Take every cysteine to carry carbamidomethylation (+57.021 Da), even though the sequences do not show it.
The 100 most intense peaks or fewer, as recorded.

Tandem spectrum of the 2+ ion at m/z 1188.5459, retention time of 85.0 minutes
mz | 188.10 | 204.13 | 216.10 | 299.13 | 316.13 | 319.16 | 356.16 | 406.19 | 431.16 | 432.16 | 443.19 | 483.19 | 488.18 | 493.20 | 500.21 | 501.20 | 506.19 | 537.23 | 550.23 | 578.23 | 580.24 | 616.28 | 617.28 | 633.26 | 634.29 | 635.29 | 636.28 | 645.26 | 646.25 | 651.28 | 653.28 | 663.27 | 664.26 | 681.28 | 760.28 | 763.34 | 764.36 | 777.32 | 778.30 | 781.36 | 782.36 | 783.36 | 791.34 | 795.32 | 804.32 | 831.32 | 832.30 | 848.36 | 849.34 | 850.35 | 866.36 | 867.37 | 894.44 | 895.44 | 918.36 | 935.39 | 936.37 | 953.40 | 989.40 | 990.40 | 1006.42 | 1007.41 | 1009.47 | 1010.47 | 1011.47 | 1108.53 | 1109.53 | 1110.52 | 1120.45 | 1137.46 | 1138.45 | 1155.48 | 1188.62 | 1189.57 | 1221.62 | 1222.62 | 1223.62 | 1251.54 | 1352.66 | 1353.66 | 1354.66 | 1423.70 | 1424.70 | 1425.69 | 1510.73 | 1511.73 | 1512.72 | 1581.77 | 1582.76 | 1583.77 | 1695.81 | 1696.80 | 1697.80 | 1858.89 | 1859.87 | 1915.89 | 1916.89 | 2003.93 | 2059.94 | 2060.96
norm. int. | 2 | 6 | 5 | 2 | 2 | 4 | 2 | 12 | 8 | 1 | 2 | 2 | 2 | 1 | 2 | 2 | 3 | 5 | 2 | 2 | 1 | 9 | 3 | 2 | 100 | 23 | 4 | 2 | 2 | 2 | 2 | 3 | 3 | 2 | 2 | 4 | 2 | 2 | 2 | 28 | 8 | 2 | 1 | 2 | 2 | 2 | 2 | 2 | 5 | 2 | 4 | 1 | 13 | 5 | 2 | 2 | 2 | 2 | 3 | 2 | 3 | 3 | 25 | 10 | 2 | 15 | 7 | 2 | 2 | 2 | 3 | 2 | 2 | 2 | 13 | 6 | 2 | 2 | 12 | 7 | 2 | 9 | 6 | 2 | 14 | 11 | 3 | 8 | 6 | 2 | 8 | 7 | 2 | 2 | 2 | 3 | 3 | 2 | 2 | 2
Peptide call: NTTGSGYNASAMLVDLFPMSDGK (very strong)
Modifications: none
Molecular formula: C101H158N26O36S2
Theoretical neutral mass: 2375.0773 Da
Error: -0.0 ppm
Intensity explained: 89%
Species: Segatella baroniae
Observed mass: 2375.077 Da
Order not fixed by the main ion series: N1-T2, G4-S5, G22-K23
Ion assignments:
- a2, 188.10
- y2, 204.13
- b2, 216.10
- b3-H2O, 299.13
- internal PMS, 316.13
- y3, 319.16
- b4-H2O, 356.16
- y4, 406.19
- internal PMSD, 431.16
- internal PMSD iso1, 432.16
- b5-H2O, 443.19
- b6-H2O, 500.21
- b6-NH3, 501.20
- y5, 537.23
- y6-H2O, 616.28
- y6-H2O iso1, 617.28
- y6, 634.29
- y6 iso1, 635.29
- a7, 653.28
- b7-H2O, 663.27
- b7-NH3, 664.26
- b7, 681.28
- y7-H2O, 763.34
- b8-H2O, 777.32
- b8-NH3, 778.30
- y7, 781.36
- y7 iso1, 782.36
- y7 iso2, 783.36
- b8, 795.32
- b9-H2O, 848.36
- b9-NH3, 849.34
- b9, 866.36
- b9 iso1, 867.37
- y8, 894.44
- y8 iso1, 895.44
- b10-H2O, 935.39
- b10-NH3, 936.37
- b10, 953.40
- b11-H2O, 1006.42
- b11-NH3, 1007.41
- y9, 1009.47
- y9 iso1, 1010.47
- y9 iso2, 1011.47
- y10, 1108.53
- y10 iso1, 1109.53
- b12-H2O, 1137.46
- b12-NH3, 1138.45
- b12, 1155.48
- y11, 1221.62
- y11 iso1, 1222.62
- y11 iso2, 1223.62
- b13-NH3, 1251.54
- y12, 1352.66
- y12 iso1, 1353.66
- y12 iso2, 1354.66
- y13, 1423.70
- y13 iso1, 1424.70
- y13 iso2, 1425.69
- y14, 1510.73
- y14 iso1, 1511.73
- y14 iso2, 1512.72
- y15, 1581.77
- y15 iso1, 1582.76
- y15 iso2, 1583.77
- y16, 1695.81
- y16 iso1, 1696.80
- y16 iso2, 1697.80
- y17, 1858.89
- y18, 1915.89
- y18 iso1, 1916.89
- y20, 2059.94

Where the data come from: Organism: Segatella baroniae B14. Conditions of this sample: strain: B14; material: cells; medium: M2-B. The sample was digested using trypsin. The spectra come from Q Exactive HF, and fragmentation was by HCD.